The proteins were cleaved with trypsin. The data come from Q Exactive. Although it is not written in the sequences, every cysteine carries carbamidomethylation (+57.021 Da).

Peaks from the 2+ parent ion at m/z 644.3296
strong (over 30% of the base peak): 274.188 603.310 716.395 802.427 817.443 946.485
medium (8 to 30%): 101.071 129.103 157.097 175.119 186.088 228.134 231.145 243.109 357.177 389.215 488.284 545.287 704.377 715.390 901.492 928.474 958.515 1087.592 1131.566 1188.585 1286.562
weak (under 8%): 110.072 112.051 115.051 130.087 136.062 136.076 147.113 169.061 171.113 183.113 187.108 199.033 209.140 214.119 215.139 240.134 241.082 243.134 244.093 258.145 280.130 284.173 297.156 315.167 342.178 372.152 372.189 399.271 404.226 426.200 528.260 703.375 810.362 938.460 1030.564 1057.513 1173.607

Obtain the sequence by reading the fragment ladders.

Precursor at m/z 644.3296 and 2+, hence neutral mass 1286.645 Da.

From a start of water plus a proton (19.018), the y ions read from the C-terminal end:
y1 175.119: +156.101 = R
y2 274.188: +99.069 = V
y3 389.215: +115.027 = D
y4 488.284: +99.069 = V
y5 603.310: +115.026 = D
y6 716.395: +113.085 = L/I
y7 817.443: +101.048 = T
y8 946.485: +129.042 = E
y10 1131.566: +185.081 = maybe A + N, or G + Q; order not shown
y11 1188.585: +57.019 = G
Between the last y ion and the whole peptide (MH+): 99.07 = V

From the N-terminus, the b series, with one proton (1.007) as its origin:
b? 157.097: +156.090 = maybe R, or G + V; order not shown
b? 214.119: +57.022 = G
b? 342.178: +128.059 = Q

The matching peptide is VGGQETIDVDVR; 1286.647 Da is its calculated mass. The masses do not tell L from I, so that choice is not read from the ladders.

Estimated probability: 99%
Ion assignments: {"274.19": "y2", "817.44": "y7", "946.49": "y8", "716.40": "y6", "603.31": "y5", "488.28": "y4", "1188.59": "y11", "175.12": "y1", "928.47": "y8-18", "157.10": "b2", "129.10": "a2", "389.22": "y3", "186.09": "GQ internal", "243.11": "GGQ internal", "101.07": "immonium Q", "1131.57": "y10", "1057.51": "y9-17", "342.18": "b4", "214.12": "b3", "372.15": "GGQE internal", "215.14": "TI internal", "115.05": "GG internal", "372.19": "y3-17"}